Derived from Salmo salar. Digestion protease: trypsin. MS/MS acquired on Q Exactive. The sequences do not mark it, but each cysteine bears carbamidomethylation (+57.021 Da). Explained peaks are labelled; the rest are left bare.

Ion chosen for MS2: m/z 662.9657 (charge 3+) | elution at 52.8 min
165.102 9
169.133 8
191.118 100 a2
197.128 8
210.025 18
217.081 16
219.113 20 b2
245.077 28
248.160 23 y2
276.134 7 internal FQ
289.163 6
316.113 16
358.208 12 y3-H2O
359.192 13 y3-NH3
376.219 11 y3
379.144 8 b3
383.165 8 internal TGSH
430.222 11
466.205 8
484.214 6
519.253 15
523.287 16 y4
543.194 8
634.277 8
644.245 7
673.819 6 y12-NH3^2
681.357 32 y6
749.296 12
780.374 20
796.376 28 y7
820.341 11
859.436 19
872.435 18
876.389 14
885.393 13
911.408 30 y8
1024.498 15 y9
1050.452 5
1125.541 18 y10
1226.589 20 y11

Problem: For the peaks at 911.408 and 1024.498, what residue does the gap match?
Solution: The peaks are 113.090 apart, matching leucine or isoleucine (L/I) with residue mass 113.084.

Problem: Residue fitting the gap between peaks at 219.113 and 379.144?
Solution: Between the peaks lies a gap of 160.031, matching cysteine (C) with carbamidomethylation, for which the residue mass is 160.031.

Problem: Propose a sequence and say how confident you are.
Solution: AFCTGSHTTLDDGTFQTK [very strong]
Looks chimeric with: DEAIIRVENQADDTENR [z=3] - b2 245.077, y2 289.163, b3 316.113, y4 519.253, y5 634.277, y7 820.341